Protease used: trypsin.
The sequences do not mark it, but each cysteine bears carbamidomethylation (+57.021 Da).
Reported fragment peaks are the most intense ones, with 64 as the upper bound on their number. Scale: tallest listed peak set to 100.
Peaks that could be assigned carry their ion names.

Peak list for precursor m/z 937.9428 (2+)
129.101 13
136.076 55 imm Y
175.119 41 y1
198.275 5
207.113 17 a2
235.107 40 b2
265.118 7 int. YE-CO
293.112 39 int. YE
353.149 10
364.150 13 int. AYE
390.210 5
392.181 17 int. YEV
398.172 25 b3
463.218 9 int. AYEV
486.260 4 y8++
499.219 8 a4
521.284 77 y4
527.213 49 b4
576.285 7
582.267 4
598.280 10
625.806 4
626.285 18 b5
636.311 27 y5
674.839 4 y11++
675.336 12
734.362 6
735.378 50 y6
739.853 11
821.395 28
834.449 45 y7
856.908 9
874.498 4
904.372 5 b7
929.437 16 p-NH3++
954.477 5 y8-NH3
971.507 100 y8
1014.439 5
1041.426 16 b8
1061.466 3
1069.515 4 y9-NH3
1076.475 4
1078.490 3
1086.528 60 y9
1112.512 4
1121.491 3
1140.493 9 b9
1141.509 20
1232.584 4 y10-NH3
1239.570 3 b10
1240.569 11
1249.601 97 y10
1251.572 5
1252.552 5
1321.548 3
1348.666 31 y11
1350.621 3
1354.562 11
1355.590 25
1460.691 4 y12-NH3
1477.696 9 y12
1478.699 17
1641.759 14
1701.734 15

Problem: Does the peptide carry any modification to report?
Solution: None to report.

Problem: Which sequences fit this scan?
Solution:
- YAYEVYDHVVDSMKR, 99%
Probably co-isolated: APLTGTIGSSSSAAAGGSSSSNTQSAWTNR (3+), giving 390.210 = y3; 576.285 = y4; 734.362 = y6; 1251.572 = y11